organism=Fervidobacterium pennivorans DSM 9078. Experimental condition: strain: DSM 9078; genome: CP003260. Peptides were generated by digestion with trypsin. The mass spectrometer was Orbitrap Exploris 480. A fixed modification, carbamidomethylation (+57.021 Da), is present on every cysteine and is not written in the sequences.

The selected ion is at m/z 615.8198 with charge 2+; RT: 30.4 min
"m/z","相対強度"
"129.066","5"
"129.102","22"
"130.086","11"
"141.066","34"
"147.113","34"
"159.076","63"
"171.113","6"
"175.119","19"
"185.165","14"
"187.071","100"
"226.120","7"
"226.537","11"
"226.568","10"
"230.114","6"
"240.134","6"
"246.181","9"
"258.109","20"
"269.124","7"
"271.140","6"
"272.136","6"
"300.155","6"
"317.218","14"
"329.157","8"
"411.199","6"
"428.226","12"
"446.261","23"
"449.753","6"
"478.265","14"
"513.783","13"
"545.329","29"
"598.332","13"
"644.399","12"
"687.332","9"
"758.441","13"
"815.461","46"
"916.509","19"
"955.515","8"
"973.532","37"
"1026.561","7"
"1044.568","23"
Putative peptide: GEAGTGNVVEAVK
How sure: near certain
Molecular formula: C51H87N15O20 | Calculated mass: 1229.6252 Da | Intensity explained: 77% | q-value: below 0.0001 | Source protein: Pyridoxal 5'-phosphate synthase subunit PdxS (pdxS, H9UEX8) | Protein positions: 149-161 | Species: Fervidobacterium pennivorans
Fragment ions: 129.066: internal AG, 129.102: y1-H2O+, 130.086: y1-NH3+, 147.113: y1+, 159.076: a2+, 171.113: internal AV, 187.071: b2+, 230.114: a3+, 246.181: y2+, 258.109: b3+, 271.140: internal GNV, 300.155: internal VEA, 317.218: y3+, 446.261: y4+, 449.753: y9-H2O++, 478.265: y10-H2O++, 513.783: y11-H2O++, 545.329: y5+, 644.399: y6+, 758.441: y7+, 815.461: y8+, 916.509: y9+, 955.515: y10-H2O+, 973.532: y10+, 1026.561: y11-H2O+, 1044.568: y11+